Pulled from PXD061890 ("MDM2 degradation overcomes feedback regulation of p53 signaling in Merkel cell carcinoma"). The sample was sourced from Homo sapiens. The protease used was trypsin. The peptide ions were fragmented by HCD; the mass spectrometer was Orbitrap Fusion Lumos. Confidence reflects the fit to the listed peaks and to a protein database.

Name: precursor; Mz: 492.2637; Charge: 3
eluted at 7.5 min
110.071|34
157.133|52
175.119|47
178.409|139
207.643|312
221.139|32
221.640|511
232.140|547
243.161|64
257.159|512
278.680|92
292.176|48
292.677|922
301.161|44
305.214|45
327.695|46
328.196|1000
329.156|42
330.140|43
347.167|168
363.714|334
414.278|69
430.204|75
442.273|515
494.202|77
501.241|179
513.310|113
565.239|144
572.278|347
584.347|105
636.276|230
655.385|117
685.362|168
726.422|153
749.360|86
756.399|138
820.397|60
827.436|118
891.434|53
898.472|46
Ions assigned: 175.119 y1 +R; 232.140 y2 +G; 347.167 y3 +N(deam); 494.202 y4 +M(ox); 565.239 y5 +A; 636.276 y6 +A; 749.360 y7 +L; 820.397 y8 +A; 891.434 y9 +A; 442.273 b1 +(tmtpro)-H; 221.640 b1(2+); 513.310 b2 +A; 257.159 b2(2+); 584.347 b3 +A; 292.677 b3(2+); 655.385 b4 +A; 328.196 b4(2+); 726.422 b5 +A; 363.714 b5(2+); 329.156 y3-H2O; 330.140 y3-NH3; 430.204 y4-CH4SO; 501.241 y5-CH4SO; 572.278 y6-CH4SO; 685.362 y7-CH4SO; 756.399 y8-CH4SO; 827.436 y9-CH4SO; 898.472 y10-CH4SO; 414.278 a1; 110.071 imm(H); 305.214 tag ion
Call: (tmtpro)-HAAAALAAM(ox)N(deam)GR (very strong, 99%)
Molecular formula: C55[13C]7H104N18[15N]2O19S
Calculated monoisotopic mass: 1473.7683 Da
Mass error: +0.7 ppm
Share of listed intensity explained: 89%
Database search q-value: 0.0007
Taxon: Homo sapiens
Stretches of unproven order: none